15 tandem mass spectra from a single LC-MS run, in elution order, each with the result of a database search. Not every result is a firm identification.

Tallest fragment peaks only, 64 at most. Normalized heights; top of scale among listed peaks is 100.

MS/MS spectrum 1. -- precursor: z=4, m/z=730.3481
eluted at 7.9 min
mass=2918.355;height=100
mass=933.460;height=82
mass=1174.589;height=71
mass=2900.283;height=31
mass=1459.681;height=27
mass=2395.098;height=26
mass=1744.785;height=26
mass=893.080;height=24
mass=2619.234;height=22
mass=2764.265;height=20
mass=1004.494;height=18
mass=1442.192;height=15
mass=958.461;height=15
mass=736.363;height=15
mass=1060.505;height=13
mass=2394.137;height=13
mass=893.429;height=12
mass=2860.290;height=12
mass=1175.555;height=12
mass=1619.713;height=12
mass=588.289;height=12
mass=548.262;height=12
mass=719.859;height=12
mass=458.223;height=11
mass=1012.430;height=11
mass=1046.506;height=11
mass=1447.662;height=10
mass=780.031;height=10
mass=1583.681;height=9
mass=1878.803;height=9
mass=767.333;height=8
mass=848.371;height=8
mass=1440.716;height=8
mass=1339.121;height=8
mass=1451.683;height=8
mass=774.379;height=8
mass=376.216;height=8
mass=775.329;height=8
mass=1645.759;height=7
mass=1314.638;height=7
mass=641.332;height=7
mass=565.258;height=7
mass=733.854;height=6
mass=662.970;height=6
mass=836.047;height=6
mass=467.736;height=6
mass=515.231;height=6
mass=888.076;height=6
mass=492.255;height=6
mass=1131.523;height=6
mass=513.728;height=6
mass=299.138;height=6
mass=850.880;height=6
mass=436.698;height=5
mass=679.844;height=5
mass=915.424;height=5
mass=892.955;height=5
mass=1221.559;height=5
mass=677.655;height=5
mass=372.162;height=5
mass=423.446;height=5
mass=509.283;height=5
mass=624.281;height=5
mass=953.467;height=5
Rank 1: GPSGPQGP[+15.9949]GGPP[+15.9949]GPKGNSGEP[+15.9949]GAP[+15.9949]GSKGDTGAK, long shot / GPSGPQGPGGPP[+15.9949]GP[+15.9949]KGNSGEP[+15.9949]GAP[+15.9949]GSKGDTGAK, long shot / GPSGPQGPGGP[+15.9949]P[+15.9949]GPKGNSGEP[+15.9949]GAP[+15.9949]GSKGDTGAK, long shot
The doubt is over which residue is modified.
Peak assignments for the first candidate:
299.138  b4
376.216  y4
458.223  y10-H2O^2
548.262  y6
780.031  y26^3
848.371  b29^3
893.080  y30^3
933.460  y10
1004.494  y11
1339.121  y30^2
1447.662  y16
1459.681  precursor^2
1744.785  b20
2395.098  y27
2764.265  y31
2918.355  precursor

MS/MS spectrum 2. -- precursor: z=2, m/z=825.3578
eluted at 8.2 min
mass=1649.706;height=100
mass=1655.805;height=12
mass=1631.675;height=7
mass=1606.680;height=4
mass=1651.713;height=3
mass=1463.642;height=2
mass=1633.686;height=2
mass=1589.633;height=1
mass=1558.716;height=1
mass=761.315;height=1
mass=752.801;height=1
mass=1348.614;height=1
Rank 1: ADDKETC[+57.0215]FAEEGKK plus a sodium ion in place of a proton (+21.982 Da), site not determined, toss-up
Peak assignments:
1348.614  y11
1463.642  y12
1649.706  precursor

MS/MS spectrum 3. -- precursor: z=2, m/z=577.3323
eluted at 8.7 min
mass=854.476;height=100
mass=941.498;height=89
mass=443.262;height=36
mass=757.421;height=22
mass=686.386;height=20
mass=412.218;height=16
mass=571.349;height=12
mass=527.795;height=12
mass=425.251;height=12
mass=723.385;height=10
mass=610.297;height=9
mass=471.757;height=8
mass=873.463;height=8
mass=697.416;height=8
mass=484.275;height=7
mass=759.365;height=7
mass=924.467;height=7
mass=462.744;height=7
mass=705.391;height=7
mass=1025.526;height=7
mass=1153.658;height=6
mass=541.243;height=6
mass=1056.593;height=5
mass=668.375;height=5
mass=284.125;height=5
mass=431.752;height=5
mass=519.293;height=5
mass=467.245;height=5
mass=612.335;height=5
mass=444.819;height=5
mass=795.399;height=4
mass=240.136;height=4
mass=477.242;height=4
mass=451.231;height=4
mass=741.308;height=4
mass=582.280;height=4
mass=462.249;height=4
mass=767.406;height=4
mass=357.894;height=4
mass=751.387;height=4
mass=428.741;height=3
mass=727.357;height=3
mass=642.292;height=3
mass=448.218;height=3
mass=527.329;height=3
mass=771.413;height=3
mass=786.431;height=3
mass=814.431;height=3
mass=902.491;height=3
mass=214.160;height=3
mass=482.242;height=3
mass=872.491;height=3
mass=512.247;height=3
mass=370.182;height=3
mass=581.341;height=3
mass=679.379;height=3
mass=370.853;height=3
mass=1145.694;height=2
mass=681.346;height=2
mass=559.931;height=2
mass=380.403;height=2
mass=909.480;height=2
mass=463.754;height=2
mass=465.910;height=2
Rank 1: VLSPADKT[-18.0106]NVK, toss-up
Peak assignments:
284.125  int(PAD)
412.218  int(PADK)
425.251  y4-H2O
443.262  y4
462.249  y9-H2O^2
462.744  y9-NH3^2
519.293  y10-NH3^2
527.795  y10^2
571.349  y5
668.375  y6-H2O
686.386  y6
757.421  y7
854.476  y8
924.467  y9-NH3
941.498  y9
1153.658  precursor

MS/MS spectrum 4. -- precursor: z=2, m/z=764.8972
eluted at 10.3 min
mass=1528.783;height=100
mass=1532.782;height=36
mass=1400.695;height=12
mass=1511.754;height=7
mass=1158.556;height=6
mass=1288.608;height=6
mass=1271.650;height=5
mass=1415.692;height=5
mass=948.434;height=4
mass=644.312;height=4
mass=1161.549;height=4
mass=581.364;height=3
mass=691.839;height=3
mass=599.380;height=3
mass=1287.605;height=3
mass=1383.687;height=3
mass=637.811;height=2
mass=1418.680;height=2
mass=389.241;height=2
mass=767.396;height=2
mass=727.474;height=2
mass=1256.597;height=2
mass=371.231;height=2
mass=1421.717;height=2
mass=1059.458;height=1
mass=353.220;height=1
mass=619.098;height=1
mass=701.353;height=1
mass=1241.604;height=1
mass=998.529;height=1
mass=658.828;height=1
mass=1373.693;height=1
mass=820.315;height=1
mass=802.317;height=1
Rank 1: LKEC[+57.0215]C[+57.0215]E[-18.0106]KPLLEK, very likely
Theoretical neutral mass: 1527.7789 Da | Bond coverage: 8 of 11 | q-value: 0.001
Peak assignments:
353.220  b3-H2O
371.231  b3
389.241  y3
581.364  y5-H2O
599.380  y5
644.312  y10^2
691.839  b11^2
727.474  y6
802.317  b6
998.529  y8
1158.556  y9
1287.605  y10
1415.692  y11
1528.783  precursor

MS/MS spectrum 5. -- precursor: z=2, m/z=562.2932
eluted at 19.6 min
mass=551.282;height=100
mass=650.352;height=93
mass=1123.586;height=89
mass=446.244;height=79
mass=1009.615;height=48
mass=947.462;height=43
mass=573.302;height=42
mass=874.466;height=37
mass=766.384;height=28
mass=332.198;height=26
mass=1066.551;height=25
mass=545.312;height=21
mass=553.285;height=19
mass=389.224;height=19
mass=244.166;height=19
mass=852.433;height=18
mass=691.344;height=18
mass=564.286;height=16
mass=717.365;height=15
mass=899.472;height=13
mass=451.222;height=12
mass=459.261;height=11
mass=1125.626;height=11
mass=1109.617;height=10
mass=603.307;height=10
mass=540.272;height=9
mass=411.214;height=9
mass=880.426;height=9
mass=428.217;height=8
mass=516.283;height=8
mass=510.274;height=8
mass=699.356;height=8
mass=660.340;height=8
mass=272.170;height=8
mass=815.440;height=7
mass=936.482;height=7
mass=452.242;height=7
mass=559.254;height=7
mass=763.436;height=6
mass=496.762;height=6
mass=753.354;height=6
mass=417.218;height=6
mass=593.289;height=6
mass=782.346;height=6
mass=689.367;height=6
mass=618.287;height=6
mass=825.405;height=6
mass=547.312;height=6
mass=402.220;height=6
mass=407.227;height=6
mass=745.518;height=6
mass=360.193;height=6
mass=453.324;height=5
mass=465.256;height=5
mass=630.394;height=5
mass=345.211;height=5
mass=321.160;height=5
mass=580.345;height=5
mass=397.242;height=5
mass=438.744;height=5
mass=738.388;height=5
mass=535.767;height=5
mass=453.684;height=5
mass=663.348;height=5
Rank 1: GGYT[-18.0106]LVSGYPK, very likely
Theoretical neutral mass: 1122.5710 Da | Bond coverage: 7 of 10 | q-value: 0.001
Peak assignments:
244.166  y2
360.193  int(YT[-18.0106]L)
407.227  y3
446.244  y4-H2O
459.261  int(YT[-18.0106]LV)
496.762  y9-NH3^2
545.312  a6
551.282  y5
553.285  precursor-H2O^2
573.302  b6
650.352  y6
660.340  b7
689.367  a8
699.356  b8-H2O
717.365  b8
763.436  y7
880.426  b9
1066.551  y10
1123.586  precursor

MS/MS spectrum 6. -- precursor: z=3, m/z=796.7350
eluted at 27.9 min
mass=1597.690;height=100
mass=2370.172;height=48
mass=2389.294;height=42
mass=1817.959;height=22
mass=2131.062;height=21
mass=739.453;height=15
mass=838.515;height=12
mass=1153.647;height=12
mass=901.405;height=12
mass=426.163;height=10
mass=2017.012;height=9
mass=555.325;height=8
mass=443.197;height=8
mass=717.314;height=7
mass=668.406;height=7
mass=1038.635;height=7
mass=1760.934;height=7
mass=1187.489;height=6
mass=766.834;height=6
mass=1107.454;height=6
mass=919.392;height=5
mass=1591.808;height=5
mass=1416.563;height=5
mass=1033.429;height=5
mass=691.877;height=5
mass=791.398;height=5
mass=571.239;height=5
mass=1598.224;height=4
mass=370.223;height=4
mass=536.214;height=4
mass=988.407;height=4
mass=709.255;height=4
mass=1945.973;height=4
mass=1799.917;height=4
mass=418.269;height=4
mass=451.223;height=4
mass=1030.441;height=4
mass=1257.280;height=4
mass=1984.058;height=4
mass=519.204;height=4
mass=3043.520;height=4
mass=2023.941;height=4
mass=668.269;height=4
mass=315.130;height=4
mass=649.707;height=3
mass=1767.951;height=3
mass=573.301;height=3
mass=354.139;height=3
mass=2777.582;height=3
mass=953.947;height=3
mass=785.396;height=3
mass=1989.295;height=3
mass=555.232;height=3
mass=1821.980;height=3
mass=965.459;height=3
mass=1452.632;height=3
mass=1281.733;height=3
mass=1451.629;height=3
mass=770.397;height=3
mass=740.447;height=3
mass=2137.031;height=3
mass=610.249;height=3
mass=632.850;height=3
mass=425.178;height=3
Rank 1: QQN[+0.9840]AQGGFSSTQDTVVALHALSK, toss-up / QQ[+0.9840]NAQGGFSSTQDTVVALHALSK, long shot / Q[+0.9840]QNAQGGFSSTQDTVVALHALSK, long shot
The doubt is over which residue is modified.
Peak assignments for the first candidate:
315.130  int(QN[+0.9840]A)
354.139  b3-H2O
370.223  y7^2
418.269  y4
425.178  b4-H2O
426.163  b4-NH3
443.197  b4
555.325  y5
571.239  b5
610.249  b6-H2O
632.850  y12-NH3^2
668.269  b7-NH3
668.406  y6
691.877  y13^2
739.453  y7
770.397  y15-NH3^2
838.515  y8
919.392  b9
988.407  b10-H2O
1038.635  y10
1107.454  b11
1153.647  y11
1281.733  y12
1451.629  b14
1452.632  b14+i
1760.934  y17
1799.917  y18-H2O
1817.959  y18
1945.973  y19
2017.012  y20
2023.941  b20-H2O
2137.031  b21-H2O

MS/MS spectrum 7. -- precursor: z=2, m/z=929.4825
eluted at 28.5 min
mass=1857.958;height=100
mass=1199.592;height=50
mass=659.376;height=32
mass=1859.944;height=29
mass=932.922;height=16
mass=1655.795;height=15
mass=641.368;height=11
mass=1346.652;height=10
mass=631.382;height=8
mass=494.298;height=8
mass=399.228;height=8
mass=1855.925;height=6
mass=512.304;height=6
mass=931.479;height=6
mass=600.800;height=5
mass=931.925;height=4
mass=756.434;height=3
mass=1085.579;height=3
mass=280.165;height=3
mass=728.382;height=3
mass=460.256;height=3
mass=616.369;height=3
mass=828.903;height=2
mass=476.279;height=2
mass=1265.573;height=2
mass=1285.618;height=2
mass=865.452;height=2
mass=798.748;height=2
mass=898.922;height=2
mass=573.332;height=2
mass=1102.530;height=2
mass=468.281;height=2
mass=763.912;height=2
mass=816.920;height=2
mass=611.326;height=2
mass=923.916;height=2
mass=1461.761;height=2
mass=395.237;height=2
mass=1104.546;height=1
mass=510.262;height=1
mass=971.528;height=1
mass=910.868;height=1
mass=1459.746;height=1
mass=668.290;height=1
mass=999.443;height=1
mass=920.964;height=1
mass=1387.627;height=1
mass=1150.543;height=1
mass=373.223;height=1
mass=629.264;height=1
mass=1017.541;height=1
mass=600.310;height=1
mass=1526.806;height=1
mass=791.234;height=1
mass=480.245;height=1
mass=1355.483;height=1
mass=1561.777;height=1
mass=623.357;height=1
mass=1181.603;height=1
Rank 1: PTVTLFPPSSEELQANK, very likely
Theoretical neutral mass: 1856.9520 Da | Bond coverage: 6 of 16 | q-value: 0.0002
Peak assignments:
280.165  b3-H2O
399.228  b4
460.256  y4
494.298  b5-H2O
512.304  b5
573.332  y5
600.310  y11^2
631.382  a6
641.368  b6-H2O
659.376  b6
756.434  b7
920.964  precursor-NH3^2
1102.530  y10
1181.603  y11-H2O
1199.592  y11
1285.618  b12
1346.652  y12
1459.746  y13
1857.958  precursor

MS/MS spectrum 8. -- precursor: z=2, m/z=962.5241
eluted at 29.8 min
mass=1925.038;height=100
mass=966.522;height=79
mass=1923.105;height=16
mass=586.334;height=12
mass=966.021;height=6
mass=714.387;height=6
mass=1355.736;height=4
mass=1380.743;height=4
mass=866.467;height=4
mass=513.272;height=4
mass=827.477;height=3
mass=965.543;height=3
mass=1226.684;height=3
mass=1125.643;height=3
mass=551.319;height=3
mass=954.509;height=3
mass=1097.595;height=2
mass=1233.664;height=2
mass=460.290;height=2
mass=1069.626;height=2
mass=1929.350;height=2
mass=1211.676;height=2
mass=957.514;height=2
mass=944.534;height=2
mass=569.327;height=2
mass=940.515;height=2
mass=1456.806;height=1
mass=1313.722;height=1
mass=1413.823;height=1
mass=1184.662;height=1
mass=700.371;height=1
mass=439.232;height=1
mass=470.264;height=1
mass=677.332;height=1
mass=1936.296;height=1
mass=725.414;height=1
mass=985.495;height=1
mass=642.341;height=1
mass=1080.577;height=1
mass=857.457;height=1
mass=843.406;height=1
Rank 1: no reliable match

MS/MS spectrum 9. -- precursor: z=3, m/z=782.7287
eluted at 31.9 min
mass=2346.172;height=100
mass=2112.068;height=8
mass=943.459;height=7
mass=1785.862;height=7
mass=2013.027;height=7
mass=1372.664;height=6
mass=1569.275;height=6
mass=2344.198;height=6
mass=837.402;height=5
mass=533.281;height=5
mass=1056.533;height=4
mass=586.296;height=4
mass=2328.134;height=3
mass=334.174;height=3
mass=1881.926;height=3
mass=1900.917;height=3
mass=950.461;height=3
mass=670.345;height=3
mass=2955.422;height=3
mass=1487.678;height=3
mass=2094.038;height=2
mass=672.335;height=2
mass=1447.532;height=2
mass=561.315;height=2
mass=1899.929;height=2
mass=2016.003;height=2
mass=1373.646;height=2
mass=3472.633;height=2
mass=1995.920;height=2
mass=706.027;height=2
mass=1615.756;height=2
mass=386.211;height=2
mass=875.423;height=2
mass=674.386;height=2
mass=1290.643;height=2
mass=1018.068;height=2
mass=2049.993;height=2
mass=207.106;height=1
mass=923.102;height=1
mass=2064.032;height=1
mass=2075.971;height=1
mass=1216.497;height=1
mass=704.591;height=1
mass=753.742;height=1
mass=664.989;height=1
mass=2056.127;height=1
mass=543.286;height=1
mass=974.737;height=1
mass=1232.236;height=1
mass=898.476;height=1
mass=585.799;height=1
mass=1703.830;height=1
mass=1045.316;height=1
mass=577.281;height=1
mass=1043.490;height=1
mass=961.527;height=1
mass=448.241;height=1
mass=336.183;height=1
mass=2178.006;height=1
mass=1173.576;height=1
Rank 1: SFVLNLGKDSN[+0.9840]NLC[+57.0215]LHFNPR, likely / SFVLNLGKDSNN[+0.9840]LC[+57.0215]LHFNPR, long shot
The doubt is over which residue is modified.
Peak assignments for the first candidate:
334.174  b3
386.211  y3
533.281  y4
543.286  b5-H2O
577.281  y9-NH3^2
585.799  y9^2
670.345  y5
674.386  b6
943.459  y7
950.461  y16^2
1056.533  y8
1290.643  b12
1372.664  y11
1487.678  y12
1615.756  y13
1785.862  y15
1881.926  y16-H2O
1899.929  y16
1900.917  y16+i
2013.027  y17
2094.038  y18-H2O
2112.068  y18
2346.172  precursor

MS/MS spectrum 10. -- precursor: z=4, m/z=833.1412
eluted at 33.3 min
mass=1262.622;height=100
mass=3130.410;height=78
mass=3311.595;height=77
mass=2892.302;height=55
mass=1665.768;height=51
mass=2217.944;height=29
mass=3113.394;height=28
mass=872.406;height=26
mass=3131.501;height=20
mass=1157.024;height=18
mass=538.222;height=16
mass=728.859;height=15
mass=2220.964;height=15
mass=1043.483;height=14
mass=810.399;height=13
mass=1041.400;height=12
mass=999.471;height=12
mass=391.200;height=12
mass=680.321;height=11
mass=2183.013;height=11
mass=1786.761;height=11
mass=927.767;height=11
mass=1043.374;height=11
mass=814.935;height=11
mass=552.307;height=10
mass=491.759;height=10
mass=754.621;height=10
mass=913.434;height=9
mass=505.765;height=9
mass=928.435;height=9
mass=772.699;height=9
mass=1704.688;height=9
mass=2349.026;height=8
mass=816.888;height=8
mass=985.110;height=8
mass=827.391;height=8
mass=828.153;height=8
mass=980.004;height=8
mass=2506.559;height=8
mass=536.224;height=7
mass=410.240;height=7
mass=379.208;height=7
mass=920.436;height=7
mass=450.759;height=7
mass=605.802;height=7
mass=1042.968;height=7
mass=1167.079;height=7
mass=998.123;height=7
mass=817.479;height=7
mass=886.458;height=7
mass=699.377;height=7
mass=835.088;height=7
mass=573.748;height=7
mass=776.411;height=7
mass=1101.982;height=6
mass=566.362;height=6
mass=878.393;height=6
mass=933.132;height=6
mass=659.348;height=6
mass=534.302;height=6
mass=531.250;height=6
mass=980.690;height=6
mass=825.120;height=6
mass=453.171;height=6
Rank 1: no reliable match

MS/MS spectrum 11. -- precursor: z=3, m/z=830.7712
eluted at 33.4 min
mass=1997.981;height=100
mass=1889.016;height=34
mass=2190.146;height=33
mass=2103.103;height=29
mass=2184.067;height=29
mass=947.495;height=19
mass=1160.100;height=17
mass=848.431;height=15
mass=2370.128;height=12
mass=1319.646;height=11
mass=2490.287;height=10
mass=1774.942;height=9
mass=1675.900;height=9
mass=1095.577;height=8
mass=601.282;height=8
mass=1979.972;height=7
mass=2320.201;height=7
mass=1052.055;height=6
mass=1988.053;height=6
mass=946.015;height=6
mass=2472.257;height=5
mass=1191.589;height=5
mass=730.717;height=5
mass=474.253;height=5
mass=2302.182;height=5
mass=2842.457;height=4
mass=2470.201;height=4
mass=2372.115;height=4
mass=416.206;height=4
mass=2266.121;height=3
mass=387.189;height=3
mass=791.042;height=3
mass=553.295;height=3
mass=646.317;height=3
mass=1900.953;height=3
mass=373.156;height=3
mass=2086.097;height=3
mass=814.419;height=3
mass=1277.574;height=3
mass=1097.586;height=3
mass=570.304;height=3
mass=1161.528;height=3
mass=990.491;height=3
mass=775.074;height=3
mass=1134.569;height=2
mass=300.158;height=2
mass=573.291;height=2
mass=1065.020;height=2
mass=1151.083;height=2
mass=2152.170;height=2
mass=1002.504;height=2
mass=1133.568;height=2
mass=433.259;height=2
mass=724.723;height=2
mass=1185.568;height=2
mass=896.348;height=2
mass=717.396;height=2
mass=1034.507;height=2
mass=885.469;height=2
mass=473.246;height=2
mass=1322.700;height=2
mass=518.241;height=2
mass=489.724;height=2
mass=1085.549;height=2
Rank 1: no reliable match

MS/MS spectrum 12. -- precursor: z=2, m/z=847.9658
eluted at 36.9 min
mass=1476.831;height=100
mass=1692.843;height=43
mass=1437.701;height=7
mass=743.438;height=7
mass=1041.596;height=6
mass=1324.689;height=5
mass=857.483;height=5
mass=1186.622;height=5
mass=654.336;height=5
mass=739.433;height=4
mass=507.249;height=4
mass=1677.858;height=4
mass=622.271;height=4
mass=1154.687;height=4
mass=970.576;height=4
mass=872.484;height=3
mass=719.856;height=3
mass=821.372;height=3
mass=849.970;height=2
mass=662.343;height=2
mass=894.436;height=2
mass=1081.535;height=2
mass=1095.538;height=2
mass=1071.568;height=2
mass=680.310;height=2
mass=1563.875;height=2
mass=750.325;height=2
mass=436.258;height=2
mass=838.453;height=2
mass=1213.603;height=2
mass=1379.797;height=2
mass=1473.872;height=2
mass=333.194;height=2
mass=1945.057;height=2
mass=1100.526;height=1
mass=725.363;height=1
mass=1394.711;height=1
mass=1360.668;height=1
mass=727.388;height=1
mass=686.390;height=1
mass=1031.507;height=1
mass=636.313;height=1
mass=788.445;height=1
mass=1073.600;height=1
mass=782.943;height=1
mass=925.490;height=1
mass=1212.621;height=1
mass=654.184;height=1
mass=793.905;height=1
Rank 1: MSPPQLALNPSALLSR, near certain
Theoretical neutral mass: 1693.9185 Da | Bond coverage: 8 of 15 | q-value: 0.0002
Peak assignments:
636.313  b6-H2O
654.336  b6
725.363  b7
743.438  y7
838.453  b8
857.483  y8
970.576  y9
1041.596  y10
1154.687  y11
1379.797  y13
1476.831  y14
1563.875  y15

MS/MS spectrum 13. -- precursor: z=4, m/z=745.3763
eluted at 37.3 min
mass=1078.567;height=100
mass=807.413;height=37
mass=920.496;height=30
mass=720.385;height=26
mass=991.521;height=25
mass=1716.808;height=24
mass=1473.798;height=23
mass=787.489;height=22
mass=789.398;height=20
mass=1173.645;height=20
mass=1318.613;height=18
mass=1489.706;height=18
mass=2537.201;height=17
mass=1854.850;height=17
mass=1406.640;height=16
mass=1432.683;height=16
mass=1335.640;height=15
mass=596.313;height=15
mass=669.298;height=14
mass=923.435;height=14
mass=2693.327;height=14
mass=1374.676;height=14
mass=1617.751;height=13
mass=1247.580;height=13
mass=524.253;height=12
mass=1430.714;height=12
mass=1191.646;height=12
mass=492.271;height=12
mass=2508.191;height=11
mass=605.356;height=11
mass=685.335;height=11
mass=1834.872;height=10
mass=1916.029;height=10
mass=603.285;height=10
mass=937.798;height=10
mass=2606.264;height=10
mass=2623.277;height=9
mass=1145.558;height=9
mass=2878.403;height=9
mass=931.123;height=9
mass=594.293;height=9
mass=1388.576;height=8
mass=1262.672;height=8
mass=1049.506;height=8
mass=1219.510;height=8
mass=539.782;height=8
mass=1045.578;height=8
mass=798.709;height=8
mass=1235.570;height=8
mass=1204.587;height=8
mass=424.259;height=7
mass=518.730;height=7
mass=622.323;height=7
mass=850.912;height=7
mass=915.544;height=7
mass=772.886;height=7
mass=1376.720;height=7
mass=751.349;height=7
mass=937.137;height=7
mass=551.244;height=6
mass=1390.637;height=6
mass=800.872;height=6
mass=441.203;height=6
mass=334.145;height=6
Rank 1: VADALT[-18.0106]NAVAHVDDMPNALSALSDLHAHK, long shot / VADALTNAVAHVD[-18.0106]DMPNALSALSDLHAHK, long shot / VADALTNAVAHVDD[-18.0106]MPNALSALSDLHAHK, long shot / VAD[-18.0106]ALTNAVAHVDDMPNALSALSDLHAHK, long shot
The doubt is over which residue is modified.
Peak assignments for the first candidate:
492.271  y4
539.782  y10^2
605.356  y5
720.385  y6
789.398  y7-H2O
807.413  y7
920.496  y8
991.521  y9
1078.567  y10
1173.645  y11-H2O
1191.646  y11
1204.587  y23-H2O^2
1262.672  y12
1374.676  b14
1376.720  y13
1473.798  y14
1716.808  b17
1834.872  y17
2606.264  b26-H2O
2693.327  y26

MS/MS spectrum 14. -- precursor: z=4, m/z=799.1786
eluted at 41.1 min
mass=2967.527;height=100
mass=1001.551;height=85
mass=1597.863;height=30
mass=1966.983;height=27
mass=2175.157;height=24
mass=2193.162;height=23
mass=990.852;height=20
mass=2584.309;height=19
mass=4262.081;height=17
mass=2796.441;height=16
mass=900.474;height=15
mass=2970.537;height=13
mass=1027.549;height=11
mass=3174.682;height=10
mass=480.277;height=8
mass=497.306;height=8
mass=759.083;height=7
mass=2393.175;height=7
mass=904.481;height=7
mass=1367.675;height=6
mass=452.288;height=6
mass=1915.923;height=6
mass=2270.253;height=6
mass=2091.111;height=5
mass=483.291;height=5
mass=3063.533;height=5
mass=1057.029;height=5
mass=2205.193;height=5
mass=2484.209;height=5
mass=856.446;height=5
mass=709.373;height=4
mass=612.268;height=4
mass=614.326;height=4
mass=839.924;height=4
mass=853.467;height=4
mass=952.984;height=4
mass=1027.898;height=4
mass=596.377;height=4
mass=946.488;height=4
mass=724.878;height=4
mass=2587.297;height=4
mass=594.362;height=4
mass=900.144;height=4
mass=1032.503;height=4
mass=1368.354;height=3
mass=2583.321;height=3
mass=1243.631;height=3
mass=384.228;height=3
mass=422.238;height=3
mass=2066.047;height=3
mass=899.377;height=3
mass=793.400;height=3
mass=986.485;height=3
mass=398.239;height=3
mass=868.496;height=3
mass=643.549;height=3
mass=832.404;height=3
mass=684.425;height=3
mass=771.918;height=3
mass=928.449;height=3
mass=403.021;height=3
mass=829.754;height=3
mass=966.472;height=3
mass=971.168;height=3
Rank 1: LLGNVLVC[+57.0215]VLAHH[+57.0215]FGKEFTPPVQAAYQK, long shot / LLGNVLVC[+57.0215]VLAHHFGK[+57.0215]EFTPPVQAAYQK, long shot / LLGNVLVC[+57.0215]VLAHHFGKE[+57.0215]FTPPVQAAYQK, long shot
The doubt is over which residue is modified.
Peak assignments for the first candidate:
398.239  b4
422.238  int(PPVQ)
480.277  b5-NH3
497.306  b5
904.481  y8
952.984  y16^2
1001.551  y9
1027.549  y27^3
1057.029  y18^2
2175.157  b19-H2O
2193.162  b19
2584.309  y22
2796.441  y24
2967.527  y26

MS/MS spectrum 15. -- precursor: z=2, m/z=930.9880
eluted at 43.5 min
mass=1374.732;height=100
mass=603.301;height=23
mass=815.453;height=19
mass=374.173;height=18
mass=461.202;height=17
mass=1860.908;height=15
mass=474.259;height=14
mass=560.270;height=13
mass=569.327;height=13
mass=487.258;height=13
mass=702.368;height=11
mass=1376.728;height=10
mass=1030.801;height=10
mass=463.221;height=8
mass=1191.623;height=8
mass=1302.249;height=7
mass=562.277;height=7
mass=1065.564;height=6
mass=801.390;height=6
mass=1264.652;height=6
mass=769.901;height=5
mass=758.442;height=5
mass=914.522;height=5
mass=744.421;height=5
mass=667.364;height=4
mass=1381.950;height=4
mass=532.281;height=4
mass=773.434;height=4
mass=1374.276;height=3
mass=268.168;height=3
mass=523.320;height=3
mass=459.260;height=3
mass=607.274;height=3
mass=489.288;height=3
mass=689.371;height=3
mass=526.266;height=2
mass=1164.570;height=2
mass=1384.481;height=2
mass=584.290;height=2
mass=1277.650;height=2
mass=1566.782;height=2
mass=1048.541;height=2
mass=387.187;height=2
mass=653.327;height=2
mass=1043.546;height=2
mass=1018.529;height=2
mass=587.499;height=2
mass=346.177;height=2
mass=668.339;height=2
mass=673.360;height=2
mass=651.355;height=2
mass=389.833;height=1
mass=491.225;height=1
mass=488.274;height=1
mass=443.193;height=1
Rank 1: [-18.0106]-EYVLPSFEVIVEPTEK, likely
Peak assignments:
346.177  a3
374.173  b3
459.260  a4
461.202  int(PSFE)
463.221  int(SFEV)
474.259  y4
487.258  b4
560.270  int(PSFEV)
603.301  y5
653.327  b6-H2O
673.360  int(PSFEVI)
702.368  y6
815.453  y7
914.522  y8
1277.650  y11
1374.732  y12

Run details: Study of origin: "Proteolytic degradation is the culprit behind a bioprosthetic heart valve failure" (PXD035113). The sample was prepared from Homo sapiens. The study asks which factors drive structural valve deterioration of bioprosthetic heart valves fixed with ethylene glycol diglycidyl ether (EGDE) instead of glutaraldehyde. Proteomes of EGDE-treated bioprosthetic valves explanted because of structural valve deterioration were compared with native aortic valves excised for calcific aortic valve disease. Protease used: trypsin. Spectra were acquired on maXis.